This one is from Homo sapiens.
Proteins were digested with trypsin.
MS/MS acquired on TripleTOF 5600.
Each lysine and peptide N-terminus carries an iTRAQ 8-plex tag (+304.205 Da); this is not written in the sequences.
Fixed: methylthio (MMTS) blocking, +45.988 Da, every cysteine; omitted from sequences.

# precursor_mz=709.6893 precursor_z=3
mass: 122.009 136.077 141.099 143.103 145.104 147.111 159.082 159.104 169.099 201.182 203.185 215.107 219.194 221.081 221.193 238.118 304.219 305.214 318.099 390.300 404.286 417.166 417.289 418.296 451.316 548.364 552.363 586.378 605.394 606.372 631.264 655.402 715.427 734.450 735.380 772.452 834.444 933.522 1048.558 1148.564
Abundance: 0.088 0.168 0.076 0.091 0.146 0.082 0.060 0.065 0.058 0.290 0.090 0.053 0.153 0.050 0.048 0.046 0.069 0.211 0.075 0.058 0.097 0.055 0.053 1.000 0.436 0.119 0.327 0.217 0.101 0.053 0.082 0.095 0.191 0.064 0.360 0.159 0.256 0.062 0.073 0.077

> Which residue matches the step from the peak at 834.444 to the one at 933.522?
The gap is 99.078, which matches valine (V), residue mass 99.068.

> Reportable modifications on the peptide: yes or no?
No reportable modification.

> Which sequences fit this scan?
#1 LPACVVDCGTGYTK, probability 0.99

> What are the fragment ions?
136.077 [Imm-Y], 305.214 [tag ion], 390.300 [a1], 418.296 [b1], 451.316 [y1], 552.363 [y2], 586.378 [b3], 715.427 [y3], 735.380 [b4], 772.452 [y4], 834.444 [b5], 933.522 [b6], 1048.558 [b7]

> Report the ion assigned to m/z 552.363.
The peak at m/z 552.363 is assigned to y2, which represents the last 2 residues (TK), charge 1+.

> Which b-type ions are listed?
b1, b3, b4, b5, b6 and b7.